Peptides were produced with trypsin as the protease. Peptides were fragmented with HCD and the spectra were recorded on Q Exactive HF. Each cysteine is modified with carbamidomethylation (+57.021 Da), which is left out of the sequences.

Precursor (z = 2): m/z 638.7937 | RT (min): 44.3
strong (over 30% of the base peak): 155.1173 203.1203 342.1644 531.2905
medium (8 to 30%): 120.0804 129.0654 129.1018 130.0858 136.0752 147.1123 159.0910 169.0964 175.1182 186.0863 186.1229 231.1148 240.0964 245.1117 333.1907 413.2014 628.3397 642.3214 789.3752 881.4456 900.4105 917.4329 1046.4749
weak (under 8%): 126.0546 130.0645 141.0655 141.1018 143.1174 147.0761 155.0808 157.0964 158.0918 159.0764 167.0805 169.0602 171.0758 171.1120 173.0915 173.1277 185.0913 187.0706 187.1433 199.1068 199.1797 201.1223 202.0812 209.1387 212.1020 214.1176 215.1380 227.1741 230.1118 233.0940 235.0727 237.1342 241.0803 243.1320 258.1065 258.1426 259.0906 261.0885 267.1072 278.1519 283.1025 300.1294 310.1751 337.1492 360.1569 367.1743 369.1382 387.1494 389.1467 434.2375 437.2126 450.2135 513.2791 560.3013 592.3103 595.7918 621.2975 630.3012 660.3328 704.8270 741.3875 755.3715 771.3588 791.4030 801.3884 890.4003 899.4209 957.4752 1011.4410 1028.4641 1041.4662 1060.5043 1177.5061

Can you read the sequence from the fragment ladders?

The precursor ion at m/z 638.7937 carries charge 2+, so its neutral mass is 1275.573 Da.

Take water plus a proton (19.018) as the start and read the y series from the C-terminus:
y1 147.1123: +128.0945 = K
y2 333.1907: +186.0784 = W
y3 434.2375: +101.0468 = T
y4 531.2905: +97.0530 = P
y5 660.3328: +129.0423 = E
y6 789.3752: +129.0424 = E
y7 917.4329: +128.0577 = Q
y8 1046.4749: +129.0420 = E
y9 1177.5061: +131.0312 = M
MH+ minus the last y ion: 99.07 = V

b series, read from the N-terminus, beginning at a proton (1.007):
b2 231.1148: +230.1075 = a gap consistent with E + T, or M + V
b3 360.1569: +129.0421 = E

The matching peptide is VMEQEEPTWK; 1275.581 Da is its calculated mass.

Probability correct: 0.99
Interpreted peaks: 129.1018 is y1-H2O, 130.0858 is y1-NH3, 147.1123 is y1, 159.0910 is imm W, 203.1203 is a2, 231.1148 is b2, 333.1907 is y2, 360.1569 is b3, 369.1382 is int EQE-H2O, 387.1494 is int EQE, 389.1467 is int MEQ, 434.2375 is y3, 450.2135 is y7-H2O(2+), 513.2791 is y4-H2O, 531.2905 is y4, 642.3214 is y5-H2O, 660.3328 is y5, 771.3588 is y6-H2O, 789.3752 is y6, 899.4209 is y7-H2O, 900.4105 is y7-NH3, 917.4329 is y7, 1028.4641 is y8-H2O, 1046.4749 is y8, 1177.5061 is y9